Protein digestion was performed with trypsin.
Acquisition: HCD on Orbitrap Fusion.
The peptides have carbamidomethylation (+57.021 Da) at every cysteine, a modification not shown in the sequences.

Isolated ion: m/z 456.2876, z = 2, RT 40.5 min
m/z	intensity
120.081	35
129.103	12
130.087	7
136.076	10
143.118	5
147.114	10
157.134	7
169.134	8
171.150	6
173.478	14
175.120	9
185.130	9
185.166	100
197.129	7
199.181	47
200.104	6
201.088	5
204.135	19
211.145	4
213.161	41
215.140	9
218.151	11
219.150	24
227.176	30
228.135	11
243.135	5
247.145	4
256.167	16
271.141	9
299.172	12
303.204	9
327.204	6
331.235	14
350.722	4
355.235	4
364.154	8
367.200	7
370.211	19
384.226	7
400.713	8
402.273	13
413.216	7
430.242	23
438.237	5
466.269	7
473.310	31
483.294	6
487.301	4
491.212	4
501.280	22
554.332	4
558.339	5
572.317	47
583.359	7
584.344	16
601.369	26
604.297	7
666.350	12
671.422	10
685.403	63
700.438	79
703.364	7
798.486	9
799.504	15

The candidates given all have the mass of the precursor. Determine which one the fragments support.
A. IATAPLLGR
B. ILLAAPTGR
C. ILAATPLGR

B, i.e. ILLAAPTGR. Totals of matched b and y ions: 3 for A, 7 for B and 4 for C.

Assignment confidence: very high
Ion assignments: y7 685.403; y6 572.317; a2 199.181; b2 227.176; y4 430.242; y5 501.280; internal-LAA 256.167; y1 175.120; y8 798.486; y4-NH3 413.216